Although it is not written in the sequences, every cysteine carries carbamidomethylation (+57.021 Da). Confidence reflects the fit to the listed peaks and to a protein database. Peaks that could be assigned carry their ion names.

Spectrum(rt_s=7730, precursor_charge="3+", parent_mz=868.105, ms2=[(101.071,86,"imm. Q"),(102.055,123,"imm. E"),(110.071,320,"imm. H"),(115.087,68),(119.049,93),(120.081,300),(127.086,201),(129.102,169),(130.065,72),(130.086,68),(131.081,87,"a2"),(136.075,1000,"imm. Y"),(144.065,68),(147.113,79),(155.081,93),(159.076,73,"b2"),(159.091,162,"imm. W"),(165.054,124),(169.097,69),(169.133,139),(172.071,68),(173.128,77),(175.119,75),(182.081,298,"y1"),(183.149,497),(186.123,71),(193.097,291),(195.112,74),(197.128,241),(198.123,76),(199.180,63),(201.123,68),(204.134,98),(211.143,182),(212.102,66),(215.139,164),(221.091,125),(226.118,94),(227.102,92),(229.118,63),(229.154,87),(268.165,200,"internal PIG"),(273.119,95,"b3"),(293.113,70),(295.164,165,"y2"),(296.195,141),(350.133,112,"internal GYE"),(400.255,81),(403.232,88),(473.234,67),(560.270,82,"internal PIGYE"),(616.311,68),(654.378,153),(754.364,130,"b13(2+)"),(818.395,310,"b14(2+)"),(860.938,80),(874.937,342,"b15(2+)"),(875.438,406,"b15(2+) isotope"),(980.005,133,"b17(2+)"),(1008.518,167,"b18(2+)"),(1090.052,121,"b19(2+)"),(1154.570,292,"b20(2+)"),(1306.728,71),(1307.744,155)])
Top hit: SANVEWHRPITSEQLPIGYELY - 90%
PTMs: none
Calculated mass: 2601.2864 Da
Bond coverage: 10 of 21
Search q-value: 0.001
Protein match: Uncharacterized protein (Bma-dig-1, A0A4E9F4E4)
Protein positions: 1722-1743
Taxon: Brugia malayi
Measured neutral mass: 2601.293 Da

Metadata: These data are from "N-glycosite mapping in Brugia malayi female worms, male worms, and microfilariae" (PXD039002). Sample source (organism): Brugia malayi. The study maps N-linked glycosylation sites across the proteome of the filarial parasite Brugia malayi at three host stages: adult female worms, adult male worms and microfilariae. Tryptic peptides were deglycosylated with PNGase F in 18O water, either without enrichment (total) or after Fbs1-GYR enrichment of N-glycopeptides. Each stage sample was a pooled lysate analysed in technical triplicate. The sample: material: microfilariae; time: microfilariae; treatment: PNGase F deglycosylation in 18O water; extract: total tryptic peptides (no enrichment). Proteins were subjected to digestion with trypsin. MS instrument: Q Exactive | fragmentation: HCD.